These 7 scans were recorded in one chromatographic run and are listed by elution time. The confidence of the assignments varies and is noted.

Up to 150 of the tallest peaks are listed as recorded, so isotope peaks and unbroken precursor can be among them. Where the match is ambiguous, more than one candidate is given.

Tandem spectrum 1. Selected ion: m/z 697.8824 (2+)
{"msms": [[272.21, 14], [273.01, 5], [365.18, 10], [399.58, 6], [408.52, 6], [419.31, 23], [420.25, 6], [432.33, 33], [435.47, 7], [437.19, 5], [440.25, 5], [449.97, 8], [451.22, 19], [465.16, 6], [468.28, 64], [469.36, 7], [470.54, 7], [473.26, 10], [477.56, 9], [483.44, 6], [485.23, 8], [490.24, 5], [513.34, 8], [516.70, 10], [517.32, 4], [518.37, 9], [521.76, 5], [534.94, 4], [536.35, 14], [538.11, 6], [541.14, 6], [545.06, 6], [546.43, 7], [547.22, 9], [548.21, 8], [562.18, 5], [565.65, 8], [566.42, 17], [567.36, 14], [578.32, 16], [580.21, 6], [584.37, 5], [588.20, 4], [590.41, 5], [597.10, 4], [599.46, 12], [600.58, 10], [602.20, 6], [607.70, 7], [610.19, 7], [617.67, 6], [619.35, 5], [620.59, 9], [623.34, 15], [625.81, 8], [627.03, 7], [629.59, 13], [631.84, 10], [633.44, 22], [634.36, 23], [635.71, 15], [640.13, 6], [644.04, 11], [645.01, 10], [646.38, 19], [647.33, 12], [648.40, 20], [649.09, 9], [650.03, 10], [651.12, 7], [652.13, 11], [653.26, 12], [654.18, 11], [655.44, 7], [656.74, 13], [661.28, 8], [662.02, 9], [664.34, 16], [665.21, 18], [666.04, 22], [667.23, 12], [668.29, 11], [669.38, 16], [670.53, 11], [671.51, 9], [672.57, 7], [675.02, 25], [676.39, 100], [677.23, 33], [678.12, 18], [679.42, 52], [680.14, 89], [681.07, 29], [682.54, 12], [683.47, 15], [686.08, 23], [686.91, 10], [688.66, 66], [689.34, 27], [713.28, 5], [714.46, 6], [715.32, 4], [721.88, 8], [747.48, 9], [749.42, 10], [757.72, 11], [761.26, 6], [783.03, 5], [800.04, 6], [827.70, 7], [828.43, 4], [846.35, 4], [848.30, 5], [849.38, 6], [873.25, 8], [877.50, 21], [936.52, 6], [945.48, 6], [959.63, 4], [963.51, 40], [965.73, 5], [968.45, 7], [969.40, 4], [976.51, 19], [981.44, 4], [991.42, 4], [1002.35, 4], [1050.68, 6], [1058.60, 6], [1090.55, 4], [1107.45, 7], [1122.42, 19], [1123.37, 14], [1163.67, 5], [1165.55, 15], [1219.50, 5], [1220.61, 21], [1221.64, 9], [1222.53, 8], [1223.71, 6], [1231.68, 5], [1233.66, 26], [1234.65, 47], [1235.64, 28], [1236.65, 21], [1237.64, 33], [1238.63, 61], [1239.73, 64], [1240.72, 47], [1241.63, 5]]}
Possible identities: {"[TMTpro]-NVQTSESGLR": "highly likely, 85%"}
Annotated peaks: b1 (419.31), b1 M+1 (420.25), y4 (432.33), b2 (518.37), b3 (646.38), y6 (648.40), parent-H2O(2+) (688.66), b4 (747.48), y7 (749.42), y8 (877.50), b6-H2O (945.48), b6 (963.51), y9 (976.51), b7 (1050.68), b8-NH3 (1090.55), b8 (1107.45), b9 (1220.61), b9 M+1 (1221.64)

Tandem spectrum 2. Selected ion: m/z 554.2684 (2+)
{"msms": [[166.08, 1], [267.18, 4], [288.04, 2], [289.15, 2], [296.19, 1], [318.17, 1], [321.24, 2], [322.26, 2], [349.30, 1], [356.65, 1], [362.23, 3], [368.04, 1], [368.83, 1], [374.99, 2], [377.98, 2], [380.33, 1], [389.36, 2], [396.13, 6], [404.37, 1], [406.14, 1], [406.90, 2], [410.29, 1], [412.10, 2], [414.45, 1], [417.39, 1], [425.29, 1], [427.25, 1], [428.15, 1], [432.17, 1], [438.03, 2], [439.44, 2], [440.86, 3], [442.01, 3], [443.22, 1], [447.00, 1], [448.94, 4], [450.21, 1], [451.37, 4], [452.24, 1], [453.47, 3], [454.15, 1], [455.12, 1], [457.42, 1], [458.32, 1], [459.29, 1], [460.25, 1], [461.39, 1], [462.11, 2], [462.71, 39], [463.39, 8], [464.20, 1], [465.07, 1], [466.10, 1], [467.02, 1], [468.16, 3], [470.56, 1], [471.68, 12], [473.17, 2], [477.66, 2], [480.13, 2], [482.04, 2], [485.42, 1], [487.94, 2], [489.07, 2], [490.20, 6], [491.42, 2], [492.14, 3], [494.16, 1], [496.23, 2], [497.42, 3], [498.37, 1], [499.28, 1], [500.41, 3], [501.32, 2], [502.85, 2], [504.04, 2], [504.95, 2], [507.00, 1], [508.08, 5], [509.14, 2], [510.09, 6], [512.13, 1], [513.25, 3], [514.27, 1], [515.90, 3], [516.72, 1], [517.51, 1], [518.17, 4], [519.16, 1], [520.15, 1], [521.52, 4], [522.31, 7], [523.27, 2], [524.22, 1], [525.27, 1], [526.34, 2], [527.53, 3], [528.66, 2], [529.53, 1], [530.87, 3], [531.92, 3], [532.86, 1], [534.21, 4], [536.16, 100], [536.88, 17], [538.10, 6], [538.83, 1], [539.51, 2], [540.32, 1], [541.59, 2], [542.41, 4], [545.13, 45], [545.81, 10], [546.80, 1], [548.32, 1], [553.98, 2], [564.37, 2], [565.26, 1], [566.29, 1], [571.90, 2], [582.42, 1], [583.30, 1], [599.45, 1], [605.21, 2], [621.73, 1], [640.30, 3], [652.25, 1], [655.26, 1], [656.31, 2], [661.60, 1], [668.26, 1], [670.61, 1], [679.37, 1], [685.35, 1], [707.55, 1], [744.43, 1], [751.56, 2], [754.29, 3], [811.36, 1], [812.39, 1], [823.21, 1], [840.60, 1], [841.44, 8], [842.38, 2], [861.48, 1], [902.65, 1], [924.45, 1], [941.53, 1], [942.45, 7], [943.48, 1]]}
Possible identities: {"[TMTpro]-YGDGGSTF": "more likely than not, 65%"}
Annotated peaks: y2 (267.18), a2 (497.42), parent-H2O(2+) (545.13), b5 (754.29), b6 (841.44), b6 M+1 (842.38), b7 (942.45), b7 M+1 (943.48)

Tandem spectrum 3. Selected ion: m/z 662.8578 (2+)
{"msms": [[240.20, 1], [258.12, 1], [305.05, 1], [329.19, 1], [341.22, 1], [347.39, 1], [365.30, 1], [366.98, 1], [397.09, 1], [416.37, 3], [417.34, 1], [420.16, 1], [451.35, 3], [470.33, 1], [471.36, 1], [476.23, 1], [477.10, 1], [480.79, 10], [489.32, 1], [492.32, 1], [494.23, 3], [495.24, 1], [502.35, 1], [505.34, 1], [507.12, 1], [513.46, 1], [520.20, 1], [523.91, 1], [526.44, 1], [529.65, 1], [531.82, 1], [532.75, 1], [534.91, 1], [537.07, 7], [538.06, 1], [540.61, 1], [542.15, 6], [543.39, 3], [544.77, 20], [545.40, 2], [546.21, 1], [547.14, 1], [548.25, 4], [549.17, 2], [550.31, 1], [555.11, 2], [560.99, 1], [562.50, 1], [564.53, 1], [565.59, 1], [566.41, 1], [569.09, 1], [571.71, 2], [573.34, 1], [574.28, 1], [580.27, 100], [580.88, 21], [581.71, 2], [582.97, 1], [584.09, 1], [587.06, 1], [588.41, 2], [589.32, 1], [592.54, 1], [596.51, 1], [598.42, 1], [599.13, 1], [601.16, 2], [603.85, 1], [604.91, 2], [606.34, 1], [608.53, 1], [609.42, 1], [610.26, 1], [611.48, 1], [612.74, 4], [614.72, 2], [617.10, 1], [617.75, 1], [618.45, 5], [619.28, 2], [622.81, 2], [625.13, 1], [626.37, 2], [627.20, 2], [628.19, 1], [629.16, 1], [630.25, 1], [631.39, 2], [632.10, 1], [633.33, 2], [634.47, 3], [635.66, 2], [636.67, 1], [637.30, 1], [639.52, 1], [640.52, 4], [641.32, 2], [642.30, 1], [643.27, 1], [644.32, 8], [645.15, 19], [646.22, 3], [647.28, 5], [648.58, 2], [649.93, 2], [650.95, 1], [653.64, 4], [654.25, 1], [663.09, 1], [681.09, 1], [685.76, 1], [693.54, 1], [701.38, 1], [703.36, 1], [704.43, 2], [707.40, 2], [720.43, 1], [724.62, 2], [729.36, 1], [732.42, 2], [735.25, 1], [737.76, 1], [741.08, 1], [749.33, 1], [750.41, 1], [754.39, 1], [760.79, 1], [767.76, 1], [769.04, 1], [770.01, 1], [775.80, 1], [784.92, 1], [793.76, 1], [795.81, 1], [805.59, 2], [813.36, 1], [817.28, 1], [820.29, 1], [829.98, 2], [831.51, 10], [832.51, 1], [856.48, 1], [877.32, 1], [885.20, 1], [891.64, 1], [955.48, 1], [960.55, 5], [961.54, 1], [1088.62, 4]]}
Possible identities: {"[TMTpro]-EAINVEQAF": "highly likely, 85%"}
Annotated peaks: y4 (494.23), y4 M+1 (495.24), b3 (618.45), b3 M+1 (619.28), b5 (831.51), b5 M+1 (832.51), b6 (960.55), b6 M+1 (961.54), b7 (1088.62)

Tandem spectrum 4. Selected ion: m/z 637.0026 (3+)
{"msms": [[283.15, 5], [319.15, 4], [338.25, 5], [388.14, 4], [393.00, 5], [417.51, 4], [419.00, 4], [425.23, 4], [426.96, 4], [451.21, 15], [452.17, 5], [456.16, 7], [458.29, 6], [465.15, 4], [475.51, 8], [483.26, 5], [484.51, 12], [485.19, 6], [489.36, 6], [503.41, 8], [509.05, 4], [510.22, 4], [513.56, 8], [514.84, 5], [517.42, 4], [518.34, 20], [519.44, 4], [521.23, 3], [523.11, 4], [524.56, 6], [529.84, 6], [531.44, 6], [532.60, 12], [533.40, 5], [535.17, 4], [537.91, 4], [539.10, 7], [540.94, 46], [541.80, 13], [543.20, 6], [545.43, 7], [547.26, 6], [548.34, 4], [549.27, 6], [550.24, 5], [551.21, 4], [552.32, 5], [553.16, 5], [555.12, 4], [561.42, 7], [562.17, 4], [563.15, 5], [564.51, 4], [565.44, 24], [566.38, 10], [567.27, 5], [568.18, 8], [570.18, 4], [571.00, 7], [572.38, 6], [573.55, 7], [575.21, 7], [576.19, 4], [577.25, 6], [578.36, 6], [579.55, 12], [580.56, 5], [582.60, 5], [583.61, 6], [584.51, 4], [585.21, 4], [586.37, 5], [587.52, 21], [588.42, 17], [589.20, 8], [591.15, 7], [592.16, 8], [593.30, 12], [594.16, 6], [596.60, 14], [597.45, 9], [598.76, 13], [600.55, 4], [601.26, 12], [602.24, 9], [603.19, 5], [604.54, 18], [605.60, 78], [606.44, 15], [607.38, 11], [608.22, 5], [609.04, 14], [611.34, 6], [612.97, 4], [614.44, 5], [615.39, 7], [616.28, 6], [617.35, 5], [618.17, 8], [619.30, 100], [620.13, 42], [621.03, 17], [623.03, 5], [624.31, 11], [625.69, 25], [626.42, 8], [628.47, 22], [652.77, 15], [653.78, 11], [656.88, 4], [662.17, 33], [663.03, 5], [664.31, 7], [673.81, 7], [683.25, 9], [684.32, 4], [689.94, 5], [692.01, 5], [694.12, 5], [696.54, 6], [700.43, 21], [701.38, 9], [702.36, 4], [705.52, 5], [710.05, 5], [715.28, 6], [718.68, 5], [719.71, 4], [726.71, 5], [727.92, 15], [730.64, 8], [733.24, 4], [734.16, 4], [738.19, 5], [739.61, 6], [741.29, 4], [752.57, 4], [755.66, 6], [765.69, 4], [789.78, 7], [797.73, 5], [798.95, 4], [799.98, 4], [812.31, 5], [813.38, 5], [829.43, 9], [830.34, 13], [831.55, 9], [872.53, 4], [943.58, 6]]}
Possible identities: {"LDNLMLELDGTENK[TMTpro]": "almost certain, 98%"}
Annotated peaks: y1 (451.21), y1 M+1 (452.17), y6(2+) (484.51), y7(2+) (540.94), y2 (565.44), y2 M+1 (566.38), b5 (587.52), y8(2+) (605.60), y9(2+) (662.17), b6 (700.43), b6 M+1 (701.38), b7 (829.43)

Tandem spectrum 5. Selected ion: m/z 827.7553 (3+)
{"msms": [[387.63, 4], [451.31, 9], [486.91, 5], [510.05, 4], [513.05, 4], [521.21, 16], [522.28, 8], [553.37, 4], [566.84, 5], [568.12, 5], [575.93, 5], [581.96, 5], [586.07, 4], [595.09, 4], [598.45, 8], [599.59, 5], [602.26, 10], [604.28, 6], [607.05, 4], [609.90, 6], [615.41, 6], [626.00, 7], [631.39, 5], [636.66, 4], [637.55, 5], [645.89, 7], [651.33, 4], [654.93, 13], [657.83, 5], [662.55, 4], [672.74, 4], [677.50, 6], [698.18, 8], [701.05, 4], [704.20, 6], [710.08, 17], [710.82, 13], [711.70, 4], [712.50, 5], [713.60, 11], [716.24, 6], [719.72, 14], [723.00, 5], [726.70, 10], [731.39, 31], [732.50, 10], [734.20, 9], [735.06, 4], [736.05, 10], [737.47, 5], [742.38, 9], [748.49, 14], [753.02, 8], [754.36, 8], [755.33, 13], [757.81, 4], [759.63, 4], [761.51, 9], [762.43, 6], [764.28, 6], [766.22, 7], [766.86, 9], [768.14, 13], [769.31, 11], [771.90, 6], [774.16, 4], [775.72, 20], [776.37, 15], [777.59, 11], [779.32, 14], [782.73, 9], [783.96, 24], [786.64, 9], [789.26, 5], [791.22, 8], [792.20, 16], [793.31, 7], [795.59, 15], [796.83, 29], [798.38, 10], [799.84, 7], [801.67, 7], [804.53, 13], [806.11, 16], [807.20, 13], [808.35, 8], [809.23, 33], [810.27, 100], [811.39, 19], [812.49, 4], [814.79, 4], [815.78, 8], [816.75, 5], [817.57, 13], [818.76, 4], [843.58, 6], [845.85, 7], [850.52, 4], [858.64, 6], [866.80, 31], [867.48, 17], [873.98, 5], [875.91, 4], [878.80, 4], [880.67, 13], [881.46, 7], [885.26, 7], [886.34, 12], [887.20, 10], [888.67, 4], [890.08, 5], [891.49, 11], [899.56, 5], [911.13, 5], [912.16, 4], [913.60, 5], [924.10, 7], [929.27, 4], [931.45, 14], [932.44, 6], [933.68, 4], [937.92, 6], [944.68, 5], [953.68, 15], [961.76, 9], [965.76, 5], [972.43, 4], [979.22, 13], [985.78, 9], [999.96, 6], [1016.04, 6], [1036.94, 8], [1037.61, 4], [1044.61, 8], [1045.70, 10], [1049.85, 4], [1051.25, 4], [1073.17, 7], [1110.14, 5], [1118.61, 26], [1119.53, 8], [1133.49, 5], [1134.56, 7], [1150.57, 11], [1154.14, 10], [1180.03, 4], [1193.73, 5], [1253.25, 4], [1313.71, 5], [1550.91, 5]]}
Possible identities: {"[TMTpro]-WN[Deamidated]TDNTLGTEITVEDQLAR": "less likely, 30%", "[TMTpro]-WNTDN[Deamidated]TLGTEITVEDQLAR": "less likely, 25%"}
The site of the modification is ambiguous.
Annotated peaks (first sequence): y5 (602.26), b9(2+) (654.93), b10(2+) (719.72), y6 (731.39), y6 M+1 (732.50), b11-H2O(2+) (766.86), b11(2+) (776.37), b12-H2O(2+) (817.57), b13-H2O(2+) (866.80), y8 (931.45), y8 M+1 (932.44), b6 (1037.61), y9 (1044.61), b17(2+) (1118.61), b7 (1150.57), b18(2+) (1154.14), b11 (1550.91)

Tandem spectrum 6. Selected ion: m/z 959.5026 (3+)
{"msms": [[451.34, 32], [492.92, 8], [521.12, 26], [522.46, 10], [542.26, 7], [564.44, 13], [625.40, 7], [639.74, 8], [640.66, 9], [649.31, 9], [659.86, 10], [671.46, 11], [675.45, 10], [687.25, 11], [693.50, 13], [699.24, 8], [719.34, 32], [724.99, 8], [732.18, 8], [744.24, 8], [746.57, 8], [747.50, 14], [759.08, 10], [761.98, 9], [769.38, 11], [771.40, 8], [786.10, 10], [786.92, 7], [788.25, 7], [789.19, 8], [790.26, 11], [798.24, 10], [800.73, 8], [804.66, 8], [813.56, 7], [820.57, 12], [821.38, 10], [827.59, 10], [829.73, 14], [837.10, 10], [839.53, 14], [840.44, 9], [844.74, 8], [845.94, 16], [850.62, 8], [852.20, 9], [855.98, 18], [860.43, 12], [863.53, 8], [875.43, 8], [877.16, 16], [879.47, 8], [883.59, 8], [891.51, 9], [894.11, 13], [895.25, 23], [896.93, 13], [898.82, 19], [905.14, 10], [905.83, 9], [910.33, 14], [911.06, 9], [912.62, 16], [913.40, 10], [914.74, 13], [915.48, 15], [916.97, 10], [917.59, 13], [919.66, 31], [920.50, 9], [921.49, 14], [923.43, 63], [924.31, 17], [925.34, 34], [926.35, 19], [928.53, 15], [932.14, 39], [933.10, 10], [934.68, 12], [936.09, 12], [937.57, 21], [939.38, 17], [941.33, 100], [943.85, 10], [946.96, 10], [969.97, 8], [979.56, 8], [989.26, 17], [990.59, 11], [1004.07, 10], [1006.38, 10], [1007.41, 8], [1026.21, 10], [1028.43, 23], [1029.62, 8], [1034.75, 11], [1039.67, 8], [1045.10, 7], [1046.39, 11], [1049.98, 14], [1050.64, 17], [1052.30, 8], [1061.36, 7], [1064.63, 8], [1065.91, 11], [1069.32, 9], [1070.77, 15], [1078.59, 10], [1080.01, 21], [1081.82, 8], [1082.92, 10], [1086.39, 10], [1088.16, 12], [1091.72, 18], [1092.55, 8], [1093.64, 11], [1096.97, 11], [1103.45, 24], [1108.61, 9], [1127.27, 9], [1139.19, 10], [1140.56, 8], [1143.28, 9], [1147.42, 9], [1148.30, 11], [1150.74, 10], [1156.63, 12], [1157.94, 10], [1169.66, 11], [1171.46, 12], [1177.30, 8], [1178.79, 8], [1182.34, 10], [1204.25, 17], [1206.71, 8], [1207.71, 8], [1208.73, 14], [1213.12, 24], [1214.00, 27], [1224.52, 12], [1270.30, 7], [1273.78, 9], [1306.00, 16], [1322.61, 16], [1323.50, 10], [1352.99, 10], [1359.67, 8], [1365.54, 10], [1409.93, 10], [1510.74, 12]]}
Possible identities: {"[TMTpro]-TSLITEEEDSTSEVLDEELK[TMTpro] at M+1": "highly likely, 90%"}
Annotated peaks: y1 (451.34), y2 (564.44), y3-H2O (675.45), y3 (693.50), b4 (719.34), b5 (820.57), y5 (937.57), b15(2+) (969.97), y6 (1050.64), b7 (1078.59), b18(2+) (1156.63), b8 (1207.71), b19(2+) (1213.12), b9 (1322.61), b9 M+1 (1323.50), b11 (1510.74)

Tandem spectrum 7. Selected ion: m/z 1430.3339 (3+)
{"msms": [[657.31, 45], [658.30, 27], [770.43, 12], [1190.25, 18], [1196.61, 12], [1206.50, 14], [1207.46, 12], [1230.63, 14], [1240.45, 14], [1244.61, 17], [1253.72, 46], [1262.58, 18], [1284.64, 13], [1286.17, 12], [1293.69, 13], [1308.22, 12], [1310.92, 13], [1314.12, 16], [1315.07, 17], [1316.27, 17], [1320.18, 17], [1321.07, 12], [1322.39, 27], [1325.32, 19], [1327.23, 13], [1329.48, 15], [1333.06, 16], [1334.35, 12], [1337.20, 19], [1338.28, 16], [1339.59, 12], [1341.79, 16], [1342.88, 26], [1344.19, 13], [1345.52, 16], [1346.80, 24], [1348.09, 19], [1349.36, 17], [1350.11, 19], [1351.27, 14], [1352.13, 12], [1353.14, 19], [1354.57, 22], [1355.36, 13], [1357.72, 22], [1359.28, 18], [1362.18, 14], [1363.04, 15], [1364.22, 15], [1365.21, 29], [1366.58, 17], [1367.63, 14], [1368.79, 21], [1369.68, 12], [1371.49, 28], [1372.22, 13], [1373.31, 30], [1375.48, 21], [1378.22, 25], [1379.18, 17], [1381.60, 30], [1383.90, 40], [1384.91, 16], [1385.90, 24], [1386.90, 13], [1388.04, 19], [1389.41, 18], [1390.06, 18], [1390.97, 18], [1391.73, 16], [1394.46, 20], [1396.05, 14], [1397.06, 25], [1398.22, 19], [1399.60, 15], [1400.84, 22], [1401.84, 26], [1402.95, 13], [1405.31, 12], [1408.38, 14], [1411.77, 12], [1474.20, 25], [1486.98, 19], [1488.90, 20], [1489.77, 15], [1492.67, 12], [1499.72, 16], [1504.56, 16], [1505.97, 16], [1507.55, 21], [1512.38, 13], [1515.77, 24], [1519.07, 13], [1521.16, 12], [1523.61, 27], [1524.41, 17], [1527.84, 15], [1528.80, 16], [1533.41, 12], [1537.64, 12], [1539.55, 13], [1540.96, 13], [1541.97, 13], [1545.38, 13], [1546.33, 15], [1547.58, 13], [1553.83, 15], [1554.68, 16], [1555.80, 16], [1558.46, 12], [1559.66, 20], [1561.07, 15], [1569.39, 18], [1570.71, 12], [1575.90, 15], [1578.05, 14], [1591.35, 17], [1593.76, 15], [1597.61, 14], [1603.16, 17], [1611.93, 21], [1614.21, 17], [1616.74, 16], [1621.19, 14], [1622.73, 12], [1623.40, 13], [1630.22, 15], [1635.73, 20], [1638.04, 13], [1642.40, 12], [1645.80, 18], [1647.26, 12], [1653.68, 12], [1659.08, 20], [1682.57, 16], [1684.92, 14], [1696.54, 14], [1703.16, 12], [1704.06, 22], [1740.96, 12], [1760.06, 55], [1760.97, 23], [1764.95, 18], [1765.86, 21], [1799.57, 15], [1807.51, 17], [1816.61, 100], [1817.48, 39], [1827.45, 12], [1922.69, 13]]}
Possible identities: {"[TMTpro]-GGVDTDELDSNVDDWEEETIEFFVTEEIIPLGNQE at M+1": "about even, 60%"}
Annotated peaks: y6 (657.31), y7 (770.43), b20-H2O(2+) (1253.72), b20(2+) (1262.58), b10 (1293.69), b21(2+) (1327.23), y12 (1341.79), b22(2+) (1400.84), b23(2+) (1474.20), y13 (1488.90), y13 M+1 (1489.77), y14 (1635.73), b28(2+) (1760.06), y15 (1764.95), y15 M+1 (1765.86), b29(2+) (1816.61)

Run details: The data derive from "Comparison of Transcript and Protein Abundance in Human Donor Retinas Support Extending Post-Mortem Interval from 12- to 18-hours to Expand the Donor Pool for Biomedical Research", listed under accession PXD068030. Species sampled: Homo sapiens. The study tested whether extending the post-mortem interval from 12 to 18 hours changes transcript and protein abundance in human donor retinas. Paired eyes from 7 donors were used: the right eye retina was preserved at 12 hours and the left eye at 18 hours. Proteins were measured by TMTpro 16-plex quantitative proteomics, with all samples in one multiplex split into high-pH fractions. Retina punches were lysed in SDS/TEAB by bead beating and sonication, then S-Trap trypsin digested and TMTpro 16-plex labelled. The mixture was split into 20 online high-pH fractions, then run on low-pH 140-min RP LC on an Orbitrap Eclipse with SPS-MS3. Sample conditions: material: retina (macular punch inferior to fovea); mixed in multiplex: post-mortem interval 12 h and 18 h, 7 donors; fraction: high pH fraction 17% acetonitrile. The sample was digested using trypsin. How were the spectra acquired? On Orbitrap Eclipse, using CID. Low-resolution MS/MS; allow 0.5 m/z on fragment masses.